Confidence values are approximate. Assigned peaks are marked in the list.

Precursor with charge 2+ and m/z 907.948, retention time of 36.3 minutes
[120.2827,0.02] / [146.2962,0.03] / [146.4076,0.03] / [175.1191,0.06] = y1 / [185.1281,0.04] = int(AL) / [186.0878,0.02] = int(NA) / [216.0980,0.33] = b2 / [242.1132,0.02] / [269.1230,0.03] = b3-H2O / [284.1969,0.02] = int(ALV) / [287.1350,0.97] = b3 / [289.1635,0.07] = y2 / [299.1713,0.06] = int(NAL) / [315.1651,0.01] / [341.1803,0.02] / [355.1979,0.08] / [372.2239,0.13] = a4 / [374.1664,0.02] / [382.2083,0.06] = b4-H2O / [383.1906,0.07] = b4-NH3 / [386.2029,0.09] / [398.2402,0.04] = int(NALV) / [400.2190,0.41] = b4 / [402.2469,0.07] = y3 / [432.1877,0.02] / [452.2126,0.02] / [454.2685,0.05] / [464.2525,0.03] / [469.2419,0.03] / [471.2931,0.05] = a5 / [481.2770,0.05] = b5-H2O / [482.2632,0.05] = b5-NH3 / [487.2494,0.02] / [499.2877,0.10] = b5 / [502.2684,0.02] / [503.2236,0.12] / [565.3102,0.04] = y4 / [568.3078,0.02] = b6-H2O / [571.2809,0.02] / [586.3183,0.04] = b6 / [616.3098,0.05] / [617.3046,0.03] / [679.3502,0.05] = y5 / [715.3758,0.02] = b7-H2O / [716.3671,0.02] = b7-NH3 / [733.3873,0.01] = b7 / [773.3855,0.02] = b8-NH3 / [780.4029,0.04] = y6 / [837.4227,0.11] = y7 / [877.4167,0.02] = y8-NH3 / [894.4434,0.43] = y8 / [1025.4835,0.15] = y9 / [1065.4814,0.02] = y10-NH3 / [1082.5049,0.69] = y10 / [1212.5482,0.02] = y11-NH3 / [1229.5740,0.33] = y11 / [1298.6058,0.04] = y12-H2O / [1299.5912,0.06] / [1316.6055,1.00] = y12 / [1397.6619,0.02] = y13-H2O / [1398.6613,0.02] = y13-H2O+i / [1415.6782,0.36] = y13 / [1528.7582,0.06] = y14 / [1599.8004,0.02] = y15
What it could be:
* TNALVSFGMGGTNYLNR [0.99]
PTMs: none
Calculated monoisotopic mass: 1813.8781 Da
Cleavages seen: 15 of 16
Organism: Cellulophaga lytica
Residues the ladder does not order: T1-N2

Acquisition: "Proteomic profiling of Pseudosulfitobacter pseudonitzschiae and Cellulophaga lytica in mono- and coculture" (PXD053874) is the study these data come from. The study covers Cellulophaga lytica and Pseudosulfitobacter pseudonitzschiae. Sample conditions: material: cells from agar colonies; medium: RMAR agar (1.2% agar). Digestion protease: trypsin. Acquisition: HCD on Orbitrap Exploris 480.